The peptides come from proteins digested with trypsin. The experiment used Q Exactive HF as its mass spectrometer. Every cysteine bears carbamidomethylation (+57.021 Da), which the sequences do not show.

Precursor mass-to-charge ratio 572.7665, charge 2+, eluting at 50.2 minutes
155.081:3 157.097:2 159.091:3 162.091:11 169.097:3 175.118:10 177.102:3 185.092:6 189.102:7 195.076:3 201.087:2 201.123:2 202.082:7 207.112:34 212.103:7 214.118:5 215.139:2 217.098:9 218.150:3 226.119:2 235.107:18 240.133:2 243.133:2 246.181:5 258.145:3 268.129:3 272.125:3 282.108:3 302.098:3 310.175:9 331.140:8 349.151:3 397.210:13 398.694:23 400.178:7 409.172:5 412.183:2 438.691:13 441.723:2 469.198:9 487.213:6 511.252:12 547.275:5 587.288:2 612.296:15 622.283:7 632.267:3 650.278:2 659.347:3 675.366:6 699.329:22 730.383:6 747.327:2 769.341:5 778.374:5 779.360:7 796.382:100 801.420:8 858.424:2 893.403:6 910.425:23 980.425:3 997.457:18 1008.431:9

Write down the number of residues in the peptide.
10 amino acid residues.

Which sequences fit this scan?
FSNPSTNSYK
Probability: 99%

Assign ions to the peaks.
310.175 y(2)
397.210 y(3)
511.252 y(4)
612.296 y(5)
699.329 y(6)
796.382 y(7)
398.694 y(7)²⁺
910.425 y(8)
997.457 y(9)
235.107 b(2)
349.151 b(3)
778.374 y(7)-H2O
779.360 y(7)-NH3
893.403 y(8)-NH3
217.098 b(2)-H2O
331.140 b(3)-H2O
207.112 a(2)
157.097 PS-CO internal
185.092 PS internal
202.082 SN internal
212.103 NP internal
487.213 PSTNS internal
650.278 PSTNSY internal

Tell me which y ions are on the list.
y2, y3, y4, y5, y6, y7, y8 and y9.